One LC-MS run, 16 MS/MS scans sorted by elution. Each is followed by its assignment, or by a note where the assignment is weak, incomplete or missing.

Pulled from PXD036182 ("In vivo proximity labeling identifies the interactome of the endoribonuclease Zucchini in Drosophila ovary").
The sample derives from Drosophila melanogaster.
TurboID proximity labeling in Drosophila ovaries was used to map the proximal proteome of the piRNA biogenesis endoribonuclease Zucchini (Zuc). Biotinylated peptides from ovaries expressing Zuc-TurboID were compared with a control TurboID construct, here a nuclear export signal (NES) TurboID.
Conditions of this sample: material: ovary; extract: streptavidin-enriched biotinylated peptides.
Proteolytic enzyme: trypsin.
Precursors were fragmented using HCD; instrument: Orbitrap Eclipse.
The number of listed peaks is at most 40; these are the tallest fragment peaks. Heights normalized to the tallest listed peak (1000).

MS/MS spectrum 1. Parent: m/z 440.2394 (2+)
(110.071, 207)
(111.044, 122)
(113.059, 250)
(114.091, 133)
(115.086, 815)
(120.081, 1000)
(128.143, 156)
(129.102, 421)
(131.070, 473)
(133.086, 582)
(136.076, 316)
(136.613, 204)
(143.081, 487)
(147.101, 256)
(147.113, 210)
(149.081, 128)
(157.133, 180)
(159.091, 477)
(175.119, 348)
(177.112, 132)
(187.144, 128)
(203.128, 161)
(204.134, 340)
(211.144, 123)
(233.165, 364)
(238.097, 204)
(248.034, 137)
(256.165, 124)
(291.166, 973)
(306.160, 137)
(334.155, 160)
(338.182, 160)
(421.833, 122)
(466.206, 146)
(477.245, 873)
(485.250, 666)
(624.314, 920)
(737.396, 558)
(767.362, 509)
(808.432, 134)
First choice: AALFWSGK, confident
Monoisotopic mass: 878.4650 Da; Measured neutral mass: 878.464 Da; Peptide ends: one end was not made by the enzyme
Explained peaks:
115.09,a2
120.08,immonium F
129.10,y1-H2O
143.08,b2
147.11,y1
159.09,immonium W
204.13,y2
256.17,b3
291.17,y3
306.16,int FW-CO
334.16,int FW
477.25,y4
624.31,y5
737.40,y6
808.43,y7

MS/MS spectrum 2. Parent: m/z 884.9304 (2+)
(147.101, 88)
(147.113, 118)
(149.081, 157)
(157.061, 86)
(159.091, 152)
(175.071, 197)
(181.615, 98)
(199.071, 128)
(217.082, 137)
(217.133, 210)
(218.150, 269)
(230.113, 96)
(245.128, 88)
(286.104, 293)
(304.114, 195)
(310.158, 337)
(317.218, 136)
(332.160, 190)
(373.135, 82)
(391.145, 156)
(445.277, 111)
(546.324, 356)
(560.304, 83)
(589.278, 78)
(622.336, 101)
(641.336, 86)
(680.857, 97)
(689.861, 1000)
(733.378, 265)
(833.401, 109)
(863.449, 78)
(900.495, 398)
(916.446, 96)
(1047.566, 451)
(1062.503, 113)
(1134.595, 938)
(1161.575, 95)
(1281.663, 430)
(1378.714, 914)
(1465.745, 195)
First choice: SSESPFSFK[Biotin]TQVAK, fairly confident
Monoisotopic mass: 1767.8502 Da; Measured neutral mass: 1767.846 Da
Explained peaks:
147.11,y1
157.06,b2-H2O
175.07,b2
199.07,int SE-H2O
217.08,int SE
217.13,int PF-CO
218.15,y2
230.11,int TQ
245.13,int PF
286.10,b3-H2O
304.11,b3
317.22,y3
332.16,int SPF
373.14,b4-H2O
391.15,b4
445.28,y4
546.32,y5
589.28,int SFK[Biotin]
641.34,y9++
680.86,y10-H2O++
689.86,y10++
733.38,y11++
833.40,int PFSFK[Biotin]
900.50,y6
1047.57,y7
1134.60,y8
1281.66,y9
1378.71,y10
1465.75,y11

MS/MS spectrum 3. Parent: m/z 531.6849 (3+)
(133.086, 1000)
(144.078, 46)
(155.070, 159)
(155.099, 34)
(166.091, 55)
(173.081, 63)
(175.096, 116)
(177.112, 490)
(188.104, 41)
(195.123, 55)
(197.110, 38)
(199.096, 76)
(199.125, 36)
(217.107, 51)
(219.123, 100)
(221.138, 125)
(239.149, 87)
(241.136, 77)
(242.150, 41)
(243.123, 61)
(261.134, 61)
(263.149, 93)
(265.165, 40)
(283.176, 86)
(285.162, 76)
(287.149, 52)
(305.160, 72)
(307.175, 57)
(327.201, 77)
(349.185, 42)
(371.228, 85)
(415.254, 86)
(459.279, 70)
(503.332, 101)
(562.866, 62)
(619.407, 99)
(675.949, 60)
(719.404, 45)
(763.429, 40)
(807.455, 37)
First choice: GAIILAKLSVVPVRR picked at isotope +1, tentative
Measured neutral mass: 1592.033 Da (M+1 peak)
Explained peaks:
242.15,b3
562.87,y10++
619.41,y11++
675.95,y12++

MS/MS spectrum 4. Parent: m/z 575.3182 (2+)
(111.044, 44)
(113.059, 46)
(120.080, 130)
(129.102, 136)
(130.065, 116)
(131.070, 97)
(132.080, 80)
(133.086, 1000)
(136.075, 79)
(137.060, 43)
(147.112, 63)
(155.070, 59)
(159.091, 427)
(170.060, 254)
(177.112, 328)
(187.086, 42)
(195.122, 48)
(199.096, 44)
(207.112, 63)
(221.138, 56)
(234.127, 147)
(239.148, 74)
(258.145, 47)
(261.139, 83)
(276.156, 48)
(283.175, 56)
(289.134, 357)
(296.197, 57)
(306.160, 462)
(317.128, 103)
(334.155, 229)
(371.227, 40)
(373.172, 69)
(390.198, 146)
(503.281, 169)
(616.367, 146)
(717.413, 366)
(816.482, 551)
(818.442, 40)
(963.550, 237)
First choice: WFVTILNQ[Deamidated]K, confident
Monoisotopic mass: 1148.6230 Da; Measured neutral mass: 1148.622 Da
Explained peaks:
120.08,immonium F
129.10,y1-H2O
147.11,y1
159.09,immonium W
258.15,y2-H2O
276.16,y2
306.16,a2
334.16,b2
373.17,y3-NH3
390.20,y3
503.28,y4
616.37,y5
717.41,y6
816.48,y7
963.55,y8

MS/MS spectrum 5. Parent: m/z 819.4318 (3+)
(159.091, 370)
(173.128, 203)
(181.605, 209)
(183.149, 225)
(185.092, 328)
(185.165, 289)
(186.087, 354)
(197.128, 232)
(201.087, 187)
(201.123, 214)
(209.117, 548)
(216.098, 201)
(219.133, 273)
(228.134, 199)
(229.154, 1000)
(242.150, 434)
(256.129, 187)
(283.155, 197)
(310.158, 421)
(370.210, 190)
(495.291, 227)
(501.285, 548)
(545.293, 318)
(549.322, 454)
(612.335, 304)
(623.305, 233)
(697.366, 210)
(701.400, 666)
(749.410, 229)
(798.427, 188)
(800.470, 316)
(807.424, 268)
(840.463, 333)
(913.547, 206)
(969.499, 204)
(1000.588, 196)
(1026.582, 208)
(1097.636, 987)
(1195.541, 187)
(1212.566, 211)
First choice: LQQLELDEENFPSLVTVK[Biotin]K, leaning / LQQLELDEENFPSLVTVKK[Biotin], doubtful
Positional isomers that this scan does not fully resolve.
Measured neutral mass: 2455.274 Da
Explained peaks (top candidate):
242.15,b2
370.21,b3
501.29,y2
549.32,y8++
612.34,b5
701.40,y4
800.47,y5
913.55,y6
969.50,b8
1000.59,y7
1097.64,y8
1195.54,b10-NH3
1212.57,b10

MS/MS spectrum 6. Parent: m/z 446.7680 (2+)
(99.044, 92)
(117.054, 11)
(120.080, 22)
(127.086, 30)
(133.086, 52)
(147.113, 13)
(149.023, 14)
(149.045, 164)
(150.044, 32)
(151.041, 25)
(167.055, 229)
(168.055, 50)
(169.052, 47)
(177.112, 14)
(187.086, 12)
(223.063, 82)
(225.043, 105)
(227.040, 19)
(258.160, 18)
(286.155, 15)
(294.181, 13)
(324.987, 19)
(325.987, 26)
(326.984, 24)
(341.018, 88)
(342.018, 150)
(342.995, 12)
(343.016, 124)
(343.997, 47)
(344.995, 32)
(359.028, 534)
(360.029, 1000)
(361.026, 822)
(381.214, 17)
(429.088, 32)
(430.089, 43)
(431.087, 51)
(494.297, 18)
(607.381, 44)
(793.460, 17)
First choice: VWILSFK, fairly confident
Monoisotopic mass: 891.5218 Da; Measured neutral mass: 891.521 Da; Peptide ends: one end was not made by the enzyme
Explained peaks:
120.08,immonium F
147.11,y1
258.16,a2
286.16,b2
294.18,y2
381.21,y3
494.30,y4
607.38,y5
793.46,y6

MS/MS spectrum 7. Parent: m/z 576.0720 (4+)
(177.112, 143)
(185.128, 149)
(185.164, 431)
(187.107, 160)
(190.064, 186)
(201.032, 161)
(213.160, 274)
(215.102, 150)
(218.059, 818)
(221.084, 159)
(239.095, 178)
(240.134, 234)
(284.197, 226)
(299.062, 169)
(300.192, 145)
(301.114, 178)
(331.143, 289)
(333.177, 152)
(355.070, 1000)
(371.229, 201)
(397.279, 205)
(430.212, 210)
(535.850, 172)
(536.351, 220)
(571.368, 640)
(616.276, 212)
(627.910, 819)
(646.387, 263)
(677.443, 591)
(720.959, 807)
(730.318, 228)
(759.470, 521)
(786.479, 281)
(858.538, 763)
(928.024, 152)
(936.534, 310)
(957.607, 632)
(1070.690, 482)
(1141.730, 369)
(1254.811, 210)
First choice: GC[Carbamidomethyl]IVDANMSVLALVVLK[Carbamidomethyl]KGEK, doubtful / GC[Carbamidomethyl]IVDANMSVLALVVLKK[Carbamidomethyl]GEK, doubtful / GC[Carbamidomethyl]IVDANMSVLALVVLKKGEK[Carbamidomethyl], doubtful
Positional isomers that this scan does not fully resolve.
Measured neutral mass: 2300.259 Da
Explained peaks (top candidate):
185.13,int LA
185.16,int IV-CO
187.11,int SV
190.06,a2
213.16,int IV
215.10,int VD
218.06,b2
284.20,int VLA
300.19,int SVL
301.11,int DAN
331.14,b3
333.18,y3
371.23,int SVLA
397.28,int VLAL
430.21,b4
535.85,y9++
536.35,y9++ iso1
571.37,y10++
616.28,b6
627.91,y11++
646.39,y5
677.44,y12++
720.96,y13++
730.32,b7
759.47,y6
786.48,y14++
858.54,y7
928.02,y17-NH3++
936.53,y17++
957.61,y8
1070.69,y9
1141.73,y10
1254.81,y11

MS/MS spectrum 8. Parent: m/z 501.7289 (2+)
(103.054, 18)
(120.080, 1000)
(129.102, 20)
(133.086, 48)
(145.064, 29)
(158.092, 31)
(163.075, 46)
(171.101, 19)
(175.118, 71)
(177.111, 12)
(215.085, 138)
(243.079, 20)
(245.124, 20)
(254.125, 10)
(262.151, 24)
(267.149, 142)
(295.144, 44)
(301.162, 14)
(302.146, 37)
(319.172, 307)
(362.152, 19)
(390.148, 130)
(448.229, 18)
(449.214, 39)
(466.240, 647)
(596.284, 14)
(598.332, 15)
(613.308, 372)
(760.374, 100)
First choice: C[Pyro-carbamidomethyl]VFFFGSR, leaning
Measured neutral mass: 1001.443 Da
Explained peaks:
120.08,immonium F
158.09,y1-NH3
175.12,y1
215.09,a2
243.08,b2
245.12,y2-NH3
262.15,y2
267.15,int FF-CO
295.14,int FF
301.16,y3-H2O
302.15,y3-NH3
319.17,y3
362.15,a3
390.15,b3
448.23,y4-H2O
449.21,y4-NH3
466.24,y4
596.28,y5-NH3
613.31,y5
760.37,y6

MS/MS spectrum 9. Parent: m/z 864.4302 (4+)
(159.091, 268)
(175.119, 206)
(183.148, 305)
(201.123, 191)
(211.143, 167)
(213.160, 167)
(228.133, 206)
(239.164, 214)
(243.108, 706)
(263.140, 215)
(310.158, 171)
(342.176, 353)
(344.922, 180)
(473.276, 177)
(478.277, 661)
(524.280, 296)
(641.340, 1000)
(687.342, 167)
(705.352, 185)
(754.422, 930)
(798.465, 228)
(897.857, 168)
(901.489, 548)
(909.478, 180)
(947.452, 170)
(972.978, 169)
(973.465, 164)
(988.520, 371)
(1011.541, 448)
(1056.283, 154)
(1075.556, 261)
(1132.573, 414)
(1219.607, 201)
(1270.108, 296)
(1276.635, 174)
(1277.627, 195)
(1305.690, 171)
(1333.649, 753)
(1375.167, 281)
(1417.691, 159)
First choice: GGQVYSIPLGGMLTRESC[Carbamidomethyl]TIGGSGSSFIYGFVR picked at isotope +1, fairly confident
Monoisotopic mass: 3452.6857 Da; Measured neutral mass: 3453.692 Da (M+1 peak)
Explained peaks:
175.12,y1
183.15,int IP-CO
201.12,int SI
211.14,int IP
228.13,int QV
243.11,b3
263.14,int VY
342.18,b4
478.28,y4
641.34,y5
687.34,b7-H2O
705.35,b7
754.42,y6
901.49,y7
988.52,y8
1075.56,y9
1132.57,y10
1219.61,y11
1270.11,y24++
1276.64,y12
1333.65,y13
1375.17,y26++

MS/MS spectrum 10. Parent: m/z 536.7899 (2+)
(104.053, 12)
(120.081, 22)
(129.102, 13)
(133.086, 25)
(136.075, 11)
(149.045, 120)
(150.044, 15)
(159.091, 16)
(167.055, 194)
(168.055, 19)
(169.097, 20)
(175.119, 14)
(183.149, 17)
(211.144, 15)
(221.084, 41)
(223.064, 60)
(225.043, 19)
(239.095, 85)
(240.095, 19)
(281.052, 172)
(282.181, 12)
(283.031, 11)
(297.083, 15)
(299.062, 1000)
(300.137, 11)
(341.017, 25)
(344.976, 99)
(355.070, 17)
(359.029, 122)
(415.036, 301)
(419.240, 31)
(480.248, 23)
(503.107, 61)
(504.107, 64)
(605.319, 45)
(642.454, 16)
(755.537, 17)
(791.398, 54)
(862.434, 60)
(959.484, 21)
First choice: LPAWWPFR, fairly confident
Monoisotopic mass: 1071.5654 Da; Measured neutral mass: 1071.565 Da; Peptide ends: one end was not made by the enzyme
Explained peaks:
120.08,immonium F
159.09,immonium W
175.12,y1
183.15,a2
211.14,b2
282.18,b3
419.24,y3
480.25,y7++
605.32,y4
791.40,y5
862.43,y6
959.48,y7

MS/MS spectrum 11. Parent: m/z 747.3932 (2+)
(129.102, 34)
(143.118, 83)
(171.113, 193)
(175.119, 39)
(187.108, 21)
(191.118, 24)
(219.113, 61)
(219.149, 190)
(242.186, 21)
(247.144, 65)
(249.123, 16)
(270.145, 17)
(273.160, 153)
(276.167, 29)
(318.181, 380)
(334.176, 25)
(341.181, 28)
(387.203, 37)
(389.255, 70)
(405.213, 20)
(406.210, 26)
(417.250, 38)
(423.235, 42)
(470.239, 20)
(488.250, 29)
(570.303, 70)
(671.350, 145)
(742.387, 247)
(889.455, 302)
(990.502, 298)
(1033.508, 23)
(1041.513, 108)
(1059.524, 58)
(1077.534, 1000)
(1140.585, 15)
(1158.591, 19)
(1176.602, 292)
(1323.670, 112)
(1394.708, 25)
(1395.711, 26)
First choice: VAFVSTFATFFTR, confident
Monoisotopic mass: 1492.7715 Da; Measured neutral mass: 1492.772 Da; Peptide ends: one end was not made by the enzyme
Explained peaks:
143.12,a2
171.11,b2
175.12,y1
187.11,int VS
191.12,int AF-CO
219.11,int AF
219.15,int FV-CO
247.14,int FV
249.12,int TF
276.17,y2
318.18,b3
334.18,int FVS
389.26,a4
405.21,int AFVS
406.21,y3-NH3
417.25,b4
423.24,y3
570.30,y4
671.35,y5
742.39,y6
889.46,y7
990.50,y8
1059.52,y9-H2O
1077.53,y9
1158.59,y10-H2O
1176.60,y10
1323.67,y11
1394.71,y12
1395.71,y12 iso1

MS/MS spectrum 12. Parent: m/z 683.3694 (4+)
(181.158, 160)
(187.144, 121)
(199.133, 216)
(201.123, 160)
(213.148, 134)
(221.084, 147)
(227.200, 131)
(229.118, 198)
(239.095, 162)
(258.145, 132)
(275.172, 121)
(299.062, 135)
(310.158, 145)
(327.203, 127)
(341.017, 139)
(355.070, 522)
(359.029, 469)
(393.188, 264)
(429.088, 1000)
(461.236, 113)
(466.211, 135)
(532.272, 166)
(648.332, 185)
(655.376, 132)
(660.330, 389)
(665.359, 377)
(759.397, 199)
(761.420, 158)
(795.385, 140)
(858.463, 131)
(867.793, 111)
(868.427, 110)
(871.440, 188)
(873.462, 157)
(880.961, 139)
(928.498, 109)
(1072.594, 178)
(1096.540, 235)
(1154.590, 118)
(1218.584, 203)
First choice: IDLGAH[Carbamidomethyl]IDGFIAVAAHTIVVGAAADQK, doubtful
Measured neutral mass: 2729.448 Da
Explained peaks:
201.12,a2
229.12,b2
258.15,y2-NH3
275.17,y2
327.20,int VVGA
461.24,y4
532.27,y5
660.33,y7
759.40,y8
858.46,y9
1072.59,y11
1096.54,b10

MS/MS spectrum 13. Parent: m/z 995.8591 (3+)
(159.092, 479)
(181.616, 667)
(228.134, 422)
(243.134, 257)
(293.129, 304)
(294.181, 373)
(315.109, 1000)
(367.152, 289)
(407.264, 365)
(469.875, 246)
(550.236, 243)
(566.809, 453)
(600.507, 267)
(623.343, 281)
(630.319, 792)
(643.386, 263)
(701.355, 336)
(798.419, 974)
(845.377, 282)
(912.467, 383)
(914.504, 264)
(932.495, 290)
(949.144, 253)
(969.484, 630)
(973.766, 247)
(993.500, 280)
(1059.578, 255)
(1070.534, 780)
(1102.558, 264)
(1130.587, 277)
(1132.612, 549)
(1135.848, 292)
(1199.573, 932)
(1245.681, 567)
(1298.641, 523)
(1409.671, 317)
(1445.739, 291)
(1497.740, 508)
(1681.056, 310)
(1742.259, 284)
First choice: TVKAQSLWFAIIEAQVETGNPYMLFK picked at isotope +1, confident
Monoisotopic mass: 2983.5518 Da; Measured neutral mass: 2984.555 Da (M+1 peak)
Explained peaks:
159.09,immonium W
228.13,int QV
243.13,int IE
294.18,y2
407.26,y3
566.81,b10++
623.34,b11++
798.42,y6
912.47,y7
914.50,b8
969.48,y8
1070.53,y9
1132.61,b10
1199.57,y10
1245.68,b11
1298.64,y11
1409.67,y12-NH3
1497.74,y13

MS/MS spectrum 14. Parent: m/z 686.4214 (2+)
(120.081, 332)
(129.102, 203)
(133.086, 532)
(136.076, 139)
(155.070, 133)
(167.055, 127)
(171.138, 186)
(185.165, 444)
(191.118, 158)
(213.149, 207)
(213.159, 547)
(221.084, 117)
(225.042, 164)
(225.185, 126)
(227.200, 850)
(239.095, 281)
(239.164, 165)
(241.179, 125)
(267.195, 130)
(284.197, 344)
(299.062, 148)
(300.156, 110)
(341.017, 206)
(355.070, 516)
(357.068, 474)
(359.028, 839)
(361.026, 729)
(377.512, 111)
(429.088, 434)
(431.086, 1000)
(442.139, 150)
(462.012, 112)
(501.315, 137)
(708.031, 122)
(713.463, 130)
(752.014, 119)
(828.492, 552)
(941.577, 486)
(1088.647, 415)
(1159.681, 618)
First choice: VLAFLDVLNIVR, confident
Monoisotopic mass: 1370.8286 Da; Measured neutral mass: 1370.828 Da; Peptide ends: one end was not made by the enzyme
Explained peaks:
120.08,immonium F
185.17,a2
213.16,b2
284.20,b3
501.32,y4
713.46,y6
828.49,y7
941.58,y8
1088.65,y9
1159.68,y10

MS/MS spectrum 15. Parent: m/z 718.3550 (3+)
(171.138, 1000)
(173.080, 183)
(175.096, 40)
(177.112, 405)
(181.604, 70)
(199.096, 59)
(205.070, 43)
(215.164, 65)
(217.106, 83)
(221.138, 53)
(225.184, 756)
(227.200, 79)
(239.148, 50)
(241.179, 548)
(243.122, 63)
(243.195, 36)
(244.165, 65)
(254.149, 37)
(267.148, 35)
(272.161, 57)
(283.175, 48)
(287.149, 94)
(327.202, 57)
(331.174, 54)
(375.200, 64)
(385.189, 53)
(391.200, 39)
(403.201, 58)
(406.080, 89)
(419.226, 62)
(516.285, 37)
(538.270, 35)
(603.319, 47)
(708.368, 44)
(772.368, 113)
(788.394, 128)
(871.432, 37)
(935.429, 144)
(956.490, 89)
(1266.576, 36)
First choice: [Carbamidomethyl]-ITMLSQGVSMLYSFFM[Oxidation]PK, leaning
Measured neutral mass: 2152.043 Da
Explained peaks:
244.17,y2
254.15,b2-H2O
272.16,b2
327.20,y3-CH4SO
375.20,a3
385.19,b3-H2O
391.20,y3
403.20,b3
516.29,b4
538.27,y4
603.32,b5
708.37,y6-CH4SO
772.37,y6
788.39,b7
871.43,y7-CH4SO
935.43,y7
956.49,b9-H2O
1266.58,y10

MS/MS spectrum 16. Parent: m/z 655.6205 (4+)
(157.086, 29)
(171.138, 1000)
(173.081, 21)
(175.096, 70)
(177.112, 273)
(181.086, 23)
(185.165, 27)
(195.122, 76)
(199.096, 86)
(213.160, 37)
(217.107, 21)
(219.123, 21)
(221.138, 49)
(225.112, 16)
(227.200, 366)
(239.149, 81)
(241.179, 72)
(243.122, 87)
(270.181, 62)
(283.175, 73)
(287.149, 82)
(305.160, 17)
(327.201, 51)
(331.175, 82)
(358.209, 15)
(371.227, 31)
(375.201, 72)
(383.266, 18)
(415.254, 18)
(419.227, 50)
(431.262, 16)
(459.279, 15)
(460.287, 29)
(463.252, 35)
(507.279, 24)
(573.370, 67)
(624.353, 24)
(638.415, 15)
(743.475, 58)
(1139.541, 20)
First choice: VLITGGGIANFTNVAATFQGIITALR picked at isotope +1, doubtful / VLITGGGIANFTN[Deamidated]VAATFQGIITALR, doubtful / VLITGGGIAN[Deamidated]FTNVAATFQGIITALR, doubtful
The extra dalton could be deamidation or an isotope peak.
Measured neutral mass: 2618.453 Da (M+1 peak)
Explained peaks (top candidate):
185.17,a2
213.16,b2
460.29,y4
573.37,y5
743.48,y7